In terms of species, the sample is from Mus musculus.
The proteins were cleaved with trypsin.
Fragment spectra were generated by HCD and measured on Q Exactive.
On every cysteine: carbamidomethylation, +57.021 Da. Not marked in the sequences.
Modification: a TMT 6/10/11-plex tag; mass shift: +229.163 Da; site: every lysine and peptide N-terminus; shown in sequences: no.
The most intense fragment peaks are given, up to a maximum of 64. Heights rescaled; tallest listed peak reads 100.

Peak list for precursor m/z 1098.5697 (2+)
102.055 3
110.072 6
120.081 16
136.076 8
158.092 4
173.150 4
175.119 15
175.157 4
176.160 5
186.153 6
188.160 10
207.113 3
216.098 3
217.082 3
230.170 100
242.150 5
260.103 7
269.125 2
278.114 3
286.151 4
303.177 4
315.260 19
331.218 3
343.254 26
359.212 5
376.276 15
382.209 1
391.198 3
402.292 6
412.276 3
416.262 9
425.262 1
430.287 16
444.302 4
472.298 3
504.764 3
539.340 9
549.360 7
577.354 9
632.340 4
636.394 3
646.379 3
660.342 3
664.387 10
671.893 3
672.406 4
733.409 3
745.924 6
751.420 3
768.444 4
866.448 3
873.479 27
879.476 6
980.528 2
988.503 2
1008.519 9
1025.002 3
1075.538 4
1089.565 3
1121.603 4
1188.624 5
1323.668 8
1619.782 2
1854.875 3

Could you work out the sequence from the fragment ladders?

With a charge of 2+, the precursor at m/z 1098.5697 amounts to 2195.125 Da as a neutral molecule.

Series: y; read from: C-terminus; start: water plus a proton (19.018):
y1 175.119: +156.101 = R
y2 303.177: +128.058 = Q
y3 416.262: +113.085 = L/I
y5 632.340: +216.078 = possibly D + T, or E + S (order not shown)
y7 873.479: +241.139 = possibly L/I + Q (order not shown)
y8 988.503: +115.024 = D
y9 1075.538: +87.035 = S
y10 1188.624: +113.086 = L/I
y 1619.782: +431.158 = an unread stretch
How far from the last y ion to MH+? 576.35 = an unread stretch

b ladder as read from the N-terminus, with a proton (1.007) as the base:
b1 343.254: +342.247 = L/I with the terminal +229.16
b2 430.287: +87.033 = S
b3 577.354: +147.067 = F
b4 664.387: +87.033 = S
b5 751.420: +87.033 = S
b6 879.476: +128.056 = Q
b7 1008.519: +129.043 = E
b8 1121.603: +113.084 = L/I
b10 1323.668: +202.065 = possibly A + M, or D + S (order not shown)

These singly charged ions give only part of the sequence: LSFSSQELSD(241.139 Da)(216.078 Da)LQR. Mass does not tell L from I, so L stands for either.

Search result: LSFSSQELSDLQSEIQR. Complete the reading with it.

The gap of 241.139 is LQ, calculated 241.143.
The gap of 216.078 is SE, calculated 216.075.
The whole peptide comes to 2195.127 Da, against 2195.125 measured.

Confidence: 0.99
Marked peaks: 102.06 is imm(E), 120.08 is imm(F), 158.09 is y1-NH3, 175.12 is y1, 216.10 is int(SQ), 217.08 is int(SE), 230.17 is whole tag, 242.15 is int(LQ), 286.15 is y2-NH3, 303.18 is y2, 315.26 is a1, 343.25 is b1, 402.29 is a2, 412.28 is b2-H2O, 416.26 is y3, 430.29 is b2, 549.36 is a3, 577.35 is b3, 632.34 is y5, 636.39 is a4, 646.38 is b4-H2O, 664.39 is b4, 733.41 is b5-H2O, 751.42 is b5, 873.48 is y7, 879.48 is b6, 980.53 is a7, 988.50 is y8, 1008.52 is b7, 1075.54 is y9, 1089.57 is precursor-H2O++, 1121.60 is b8, 1188.62 is y10, 1323.67 is b10, 1619.78 is y14